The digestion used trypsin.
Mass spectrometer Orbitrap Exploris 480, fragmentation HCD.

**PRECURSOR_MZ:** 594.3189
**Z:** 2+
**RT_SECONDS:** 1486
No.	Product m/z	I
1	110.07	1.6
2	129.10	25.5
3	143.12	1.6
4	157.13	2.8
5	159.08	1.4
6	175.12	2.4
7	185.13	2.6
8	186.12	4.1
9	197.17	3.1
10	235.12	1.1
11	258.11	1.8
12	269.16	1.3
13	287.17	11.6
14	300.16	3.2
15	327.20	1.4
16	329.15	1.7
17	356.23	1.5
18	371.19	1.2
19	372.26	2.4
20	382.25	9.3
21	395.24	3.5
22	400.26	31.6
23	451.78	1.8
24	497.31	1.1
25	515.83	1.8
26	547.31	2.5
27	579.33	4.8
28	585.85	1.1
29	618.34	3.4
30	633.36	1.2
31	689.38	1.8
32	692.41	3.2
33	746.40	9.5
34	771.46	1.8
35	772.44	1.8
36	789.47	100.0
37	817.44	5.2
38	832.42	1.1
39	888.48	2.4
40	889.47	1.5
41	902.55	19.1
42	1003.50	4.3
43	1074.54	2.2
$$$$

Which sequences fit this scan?
IADAAGAAGAMLR - very strong, 99%

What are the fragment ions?
157.13 [a2], 175.12 [y1], 185.13 [b2], 300.16 [b3], 371.19 [b4], 547.31 [y5], 618.34 [y6], 689.38 [y7], 746.40 [y8], 817.44 [y9], 888.48 [y10], 1003.50 [y11], 1074.54 [y12]
Probable co-eluting peptide: TGKLPIGTFVR, 2+, precursor 594.86. Ions: 159.08 [b2], 287.17 [b3], 400.26 [b4], 497.31 [b5], 579.33 [y5], 692.41 [y6], 789.47 [y7], 902.55 [y8]